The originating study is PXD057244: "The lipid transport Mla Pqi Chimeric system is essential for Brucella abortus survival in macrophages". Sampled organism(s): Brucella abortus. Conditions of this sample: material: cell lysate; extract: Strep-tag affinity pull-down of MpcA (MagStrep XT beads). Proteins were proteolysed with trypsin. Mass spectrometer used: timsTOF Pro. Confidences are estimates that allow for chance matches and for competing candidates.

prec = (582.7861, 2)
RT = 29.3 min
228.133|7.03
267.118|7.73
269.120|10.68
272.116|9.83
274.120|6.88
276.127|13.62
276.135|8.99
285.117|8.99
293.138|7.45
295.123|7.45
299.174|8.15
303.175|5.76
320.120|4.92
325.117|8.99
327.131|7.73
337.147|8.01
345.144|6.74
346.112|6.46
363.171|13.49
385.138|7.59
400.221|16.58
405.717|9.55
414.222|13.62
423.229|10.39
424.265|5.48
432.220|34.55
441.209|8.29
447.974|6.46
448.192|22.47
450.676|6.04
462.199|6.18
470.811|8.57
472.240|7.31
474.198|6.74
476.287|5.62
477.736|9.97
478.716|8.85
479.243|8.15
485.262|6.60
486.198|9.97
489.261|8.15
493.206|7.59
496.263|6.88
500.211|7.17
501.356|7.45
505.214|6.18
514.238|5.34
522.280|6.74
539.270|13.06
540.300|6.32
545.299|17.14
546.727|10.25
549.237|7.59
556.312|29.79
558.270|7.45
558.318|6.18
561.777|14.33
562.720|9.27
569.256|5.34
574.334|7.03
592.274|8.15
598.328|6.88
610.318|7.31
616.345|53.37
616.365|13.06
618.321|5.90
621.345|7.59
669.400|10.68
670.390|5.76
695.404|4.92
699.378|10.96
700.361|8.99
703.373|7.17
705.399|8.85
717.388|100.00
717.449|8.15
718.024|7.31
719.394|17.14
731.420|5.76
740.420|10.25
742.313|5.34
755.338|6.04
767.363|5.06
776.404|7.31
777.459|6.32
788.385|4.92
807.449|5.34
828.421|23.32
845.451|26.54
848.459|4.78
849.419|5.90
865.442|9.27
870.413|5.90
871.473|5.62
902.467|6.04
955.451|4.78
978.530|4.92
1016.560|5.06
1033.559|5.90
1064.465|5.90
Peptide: DGFQTALEGAR
Certainty: almost certain, 99%
Mods: none | Formula: C49H77N15O18 | Backbone bonds with an ion: 6 of 10 | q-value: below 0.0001 | Protein's organism: Brucella abortus | Measured neutral mass: 1163.558 Da | Order not shown by the fragments: D1-F3, G9-R11
Peaks accounted for: 303.175 y3; 320.120 b3; 414.222 y8-H2O++; 423.229 y8++; 432.220 y4; 545.299 y5; 549.237 b5; 598.328 y6-H2O; 616.345 y6; 699.378 y7-H2O; 700.361 y7-NH3; 717.388 y7; 828.421 y8-NH3; 845.451 y8